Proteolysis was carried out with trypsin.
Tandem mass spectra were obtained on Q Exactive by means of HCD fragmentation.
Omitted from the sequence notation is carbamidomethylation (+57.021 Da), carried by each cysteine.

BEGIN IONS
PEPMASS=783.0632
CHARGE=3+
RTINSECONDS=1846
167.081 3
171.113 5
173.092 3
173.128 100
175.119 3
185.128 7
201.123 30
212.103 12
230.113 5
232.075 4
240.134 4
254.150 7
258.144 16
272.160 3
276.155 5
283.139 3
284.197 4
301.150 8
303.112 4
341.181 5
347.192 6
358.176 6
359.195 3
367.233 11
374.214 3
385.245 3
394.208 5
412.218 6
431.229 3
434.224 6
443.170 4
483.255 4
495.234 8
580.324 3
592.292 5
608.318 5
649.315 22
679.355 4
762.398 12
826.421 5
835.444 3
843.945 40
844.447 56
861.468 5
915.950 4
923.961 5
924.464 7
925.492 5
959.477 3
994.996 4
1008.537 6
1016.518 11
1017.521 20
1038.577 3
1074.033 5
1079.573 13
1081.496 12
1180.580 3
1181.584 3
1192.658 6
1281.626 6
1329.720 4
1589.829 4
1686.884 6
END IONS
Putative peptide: SLGTAACPPYHIAFVIGGTSAEK
Posterior probability: 99%
Chemical formula: C105H163N27O32S
Monoisotopic mass: 2346.1678 Da
Precursor mass error: -0.0 ppm
Share of listed intensity explained: 80%
Marked peaks:
- internal LG, 171.113
- internal TA, 173.092
- a2, 173.128
- internal IA, 185.128
- b2, 201.123
- internal GTA-H2O, 212.103
- internal GTA, 230.113
- internal AC, 232.075
- b3-H2O, 240.134
- internal LGT-H2O, 254.150
- b3, 258.144
- internal LGT, 272.160
- y2, 276.155
- internal GTAA, 301.150
- internal AAC, 303.112
- b4-H2O, 341.181
- y3, 347.192
- internal PPY, 358.176
- b4, 359.195
- b5-H2O, 412.218
- y4, 434.224
- b6-H2O, 483.255
- internal PPYH, 495.234
- y6, 592.292
- internal PPYHI, 608.318
- y7, 649.315
- internal PPYHIA, 679.355
- y8, 762.398
- y16²⁺, 843.945
- y9-NH3, 844.447
- y9, 861.468
- y17²⁺, 923.961
- y17²⁺+i, 924.464
- y18²⁺, 959.477
- y19²⁺, 994.996
- y10, 1008.537
- y21²⁺, 1074.033
- y11, 1079.573
- y12, 1192.658
- y13, 1329.720
- y15, 1589.829
- y16, 1686.884